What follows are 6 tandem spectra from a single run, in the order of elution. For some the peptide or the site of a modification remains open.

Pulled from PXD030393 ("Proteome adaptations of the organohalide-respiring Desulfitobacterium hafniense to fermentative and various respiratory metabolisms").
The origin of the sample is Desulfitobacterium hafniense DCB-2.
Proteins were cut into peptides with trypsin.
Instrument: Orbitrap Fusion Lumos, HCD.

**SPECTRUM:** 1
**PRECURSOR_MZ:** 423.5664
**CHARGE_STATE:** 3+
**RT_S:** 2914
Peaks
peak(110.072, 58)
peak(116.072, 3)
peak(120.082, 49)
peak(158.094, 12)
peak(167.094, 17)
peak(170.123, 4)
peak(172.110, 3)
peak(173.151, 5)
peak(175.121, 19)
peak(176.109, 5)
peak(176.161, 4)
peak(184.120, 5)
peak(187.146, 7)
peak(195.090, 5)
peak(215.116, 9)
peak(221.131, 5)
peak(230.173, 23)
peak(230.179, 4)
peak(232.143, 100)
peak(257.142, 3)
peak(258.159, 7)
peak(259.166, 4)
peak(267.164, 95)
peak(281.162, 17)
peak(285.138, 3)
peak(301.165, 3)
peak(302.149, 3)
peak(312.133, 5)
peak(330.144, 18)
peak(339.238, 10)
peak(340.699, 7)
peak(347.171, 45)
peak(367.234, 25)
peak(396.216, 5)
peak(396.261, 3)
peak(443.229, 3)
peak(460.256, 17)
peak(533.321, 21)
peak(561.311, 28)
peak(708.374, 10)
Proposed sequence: [TMT6plex]-HGHFTIN[Deamidated]GR - confident
Modified residues: a TMT 6/10/11-plex tag on the N-terminus and deamidation on N7 | Mass error: +11.7 ppm | Share of listed intensity explained: 74% | Backbone bonds with an ion: 6 of 8 | Protein match: Small ribosomal subunit protein uS4 (rpsD, B8G1Z3) | Position in protein: 123-131 | Order taken from the database: G2-H3, F4-T5
Interpreted peaks:
y1: 175.121
y2: 232.143
y3: 347.171
y4: 460.256
b1: 367.234
b1++: 184.120
b3: 561.311
b3++: 281.162
y1-NH3: 158.094
y2-NH3: 215.116
y3-NH3: 330.144
y4-NH3: 443.229
b5-H2O++: 396.216
a1: 339.238
a2: 396.261
a3: 533.321
int GH-CO: 167.094
int GH: 195.090
int HF-CO: 257.142
int HF: 285.138
imm. H: 110.072
imm. F: 120.082
tag ion: 230.173

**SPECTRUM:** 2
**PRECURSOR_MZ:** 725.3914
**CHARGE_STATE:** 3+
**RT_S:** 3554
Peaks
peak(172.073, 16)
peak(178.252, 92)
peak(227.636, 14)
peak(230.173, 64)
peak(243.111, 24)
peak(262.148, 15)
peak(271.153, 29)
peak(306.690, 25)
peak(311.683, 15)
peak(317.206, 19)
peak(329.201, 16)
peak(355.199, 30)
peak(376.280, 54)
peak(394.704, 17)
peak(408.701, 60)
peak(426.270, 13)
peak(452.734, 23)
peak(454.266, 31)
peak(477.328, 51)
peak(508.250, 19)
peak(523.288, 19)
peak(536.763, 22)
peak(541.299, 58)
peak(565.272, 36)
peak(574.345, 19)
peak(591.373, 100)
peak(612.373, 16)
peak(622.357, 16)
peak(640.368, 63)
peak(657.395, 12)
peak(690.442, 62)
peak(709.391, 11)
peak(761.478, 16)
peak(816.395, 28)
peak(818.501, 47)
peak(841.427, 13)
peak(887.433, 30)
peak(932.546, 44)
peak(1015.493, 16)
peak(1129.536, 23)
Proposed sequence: unknown

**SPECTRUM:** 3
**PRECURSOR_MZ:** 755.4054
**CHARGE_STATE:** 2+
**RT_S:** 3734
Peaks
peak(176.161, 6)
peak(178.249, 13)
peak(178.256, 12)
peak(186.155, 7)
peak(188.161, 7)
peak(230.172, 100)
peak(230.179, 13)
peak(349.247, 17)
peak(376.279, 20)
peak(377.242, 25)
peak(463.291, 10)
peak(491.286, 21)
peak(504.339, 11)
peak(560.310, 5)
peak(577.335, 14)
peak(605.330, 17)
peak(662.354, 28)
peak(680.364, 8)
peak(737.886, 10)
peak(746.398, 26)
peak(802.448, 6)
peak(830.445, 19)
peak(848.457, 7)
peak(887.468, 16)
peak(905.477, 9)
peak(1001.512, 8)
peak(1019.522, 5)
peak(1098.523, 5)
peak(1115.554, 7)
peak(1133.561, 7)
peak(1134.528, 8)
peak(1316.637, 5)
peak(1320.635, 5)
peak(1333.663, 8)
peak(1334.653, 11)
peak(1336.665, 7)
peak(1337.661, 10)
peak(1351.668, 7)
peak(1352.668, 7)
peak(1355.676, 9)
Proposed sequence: [TMT6plex]-FNNGP[Oxidation]AC[Carbamidomethyl]QK[TMT6plex] - tentative
Interpreted peaks:
y1: 376.279
y2: 504.339
y5: 848.457
y6: 905.477
y7: 1019.522
y8: 1133.561
b1: 377.242
b2: 491.286
b3: 605.330
b4: 662.354
b8: 1134.528
a1: 349.247
a2: 463.291
a3: 577.335
prec-H2O++: 746.398
tag ion: 230.172

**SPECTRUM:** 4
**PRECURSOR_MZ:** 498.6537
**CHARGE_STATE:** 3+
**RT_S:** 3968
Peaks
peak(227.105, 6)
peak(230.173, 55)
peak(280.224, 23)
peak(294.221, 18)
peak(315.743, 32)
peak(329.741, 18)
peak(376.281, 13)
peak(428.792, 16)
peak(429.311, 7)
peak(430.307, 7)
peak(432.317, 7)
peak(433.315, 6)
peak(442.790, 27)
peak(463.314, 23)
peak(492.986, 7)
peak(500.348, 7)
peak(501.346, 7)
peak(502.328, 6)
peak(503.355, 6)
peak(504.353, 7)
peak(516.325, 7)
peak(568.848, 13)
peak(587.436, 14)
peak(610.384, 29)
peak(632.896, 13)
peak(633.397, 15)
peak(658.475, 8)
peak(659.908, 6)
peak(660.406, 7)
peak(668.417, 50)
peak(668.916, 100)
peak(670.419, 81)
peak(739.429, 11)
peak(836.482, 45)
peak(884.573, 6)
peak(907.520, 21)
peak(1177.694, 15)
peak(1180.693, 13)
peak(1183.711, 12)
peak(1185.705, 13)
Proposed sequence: [TMT6plex]-K[TMT6plex]APQ[Deamidated]FSK[TMT6plex] - confident
Modified residues: a TMT 6/10/11-plex tag on the N-terminus, a TMT 6/10/11-plex tag on K1, deamidation on Q4 and a TMT 6/10/11-plex tag on K7 | Mass error: +11.4 ppm | Share of listed intensity explained: 38% | Backbone bonds with an ion: 6 of 6 | Protein match: Small ribosomal subunit protein uS9 (rpsI, B8FW05) | Position in protein: 124-130 | Order taken from the database: none
Interpreted peaks:
y1: 376.281
y2: 463.314
y3: 610.384
y4: 739.429
y5: 836.482
y6: 907.520
b1: 587.436
b1++: 294.221
b2: 658.475
b2++: 329.741
b4: 884.573
b4++: 442.790
b5++: 516.325
tag ion: 230.173

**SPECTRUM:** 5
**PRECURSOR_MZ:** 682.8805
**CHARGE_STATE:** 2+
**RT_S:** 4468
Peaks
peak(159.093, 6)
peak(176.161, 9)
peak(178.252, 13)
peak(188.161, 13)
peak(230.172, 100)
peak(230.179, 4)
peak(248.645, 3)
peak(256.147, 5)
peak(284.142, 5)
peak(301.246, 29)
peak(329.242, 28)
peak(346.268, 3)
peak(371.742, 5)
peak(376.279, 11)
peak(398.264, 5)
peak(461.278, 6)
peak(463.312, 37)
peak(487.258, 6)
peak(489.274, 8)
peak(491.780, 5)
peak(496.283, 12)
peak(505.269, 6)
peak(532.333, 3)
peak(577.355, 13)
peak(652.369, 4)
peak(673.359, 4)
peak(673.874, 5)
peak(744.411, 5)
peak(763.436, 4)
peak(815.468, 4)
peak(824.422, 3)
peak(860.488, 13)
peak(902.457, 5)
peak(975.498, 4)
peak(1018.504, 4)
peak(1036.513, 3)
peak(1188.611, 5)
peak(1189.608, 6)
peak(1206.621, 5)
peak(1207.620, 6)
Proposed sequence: [TMT6plex]-VC[Carbamidomethyl]P[Oxidation]WNSK[TMT6plex] - leaning
Interpreted peaks:
y1: 376.279
y2: 463.312
y3: 577.355
y4: 763.436
y6: 1036.513
b1: 329.242
b2: 489.274
y6-H2O: 1018.504
a1: 301.246
a2: 461.278
prec-H2O++: 673.874
imm. W: 159.093
tag ion: 230.172

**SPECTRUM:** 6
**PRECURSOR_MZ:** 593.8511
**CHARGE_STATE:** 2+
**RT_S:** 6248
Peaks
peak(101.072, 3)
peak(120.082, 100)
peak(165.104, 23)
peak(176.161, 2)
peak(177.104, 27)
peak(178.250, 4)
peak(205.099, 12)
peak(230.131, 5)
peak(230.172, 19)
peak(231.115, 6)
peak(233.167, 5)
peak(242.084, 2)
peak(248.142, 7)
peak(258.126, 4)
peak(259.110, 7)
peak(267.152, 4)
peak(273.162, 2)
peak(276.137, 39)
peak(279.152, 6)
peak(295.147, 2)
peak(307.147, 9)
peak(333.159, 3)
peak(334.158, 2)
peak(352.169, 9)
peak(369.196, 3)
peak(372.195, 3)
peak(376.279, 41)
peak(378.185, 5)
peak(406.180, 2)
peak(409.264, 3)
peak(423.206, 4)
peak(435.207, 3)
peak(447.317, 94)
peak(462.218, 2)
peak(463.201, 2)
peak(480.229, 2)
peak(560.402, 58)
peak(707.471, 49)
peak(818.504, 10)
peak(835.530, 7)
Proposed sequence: GFFQFIAK[TMT6plex] - confident
Modified residues: a TMT 6/10/11-plex tag on K8 | Mass error: +10.7 ppm | Share of listed intensity explained: 84% | Backbone bonds with an ion: 6 of 7 | Protein match: 3-chloro-4-hydroxyphenylacetate reductive dehalogenase (cprA, P81594) | Position in protein: 114-121 | Order taken from the database: G1-F2
Interpreted peaks:
y1: 376.279
y2: 447.317
y3: 560.402
y4: 707.471
y5: 835.530
b2: 205.099
b3: 352.169
b4: 480.229
y5-NH3: 818.504
b3-H2O: 334.158
b4-H2O: 462.218
b4-NH3: 463.201
a2: 177.104
int FQ-CO: 248.142
int FF-CO: 267.152
int FQ: 276.137
int FF: 295.147
int FFQ: 423.206
imm. Q: 101.072
imm. F: 120.082
tag ion: 230.172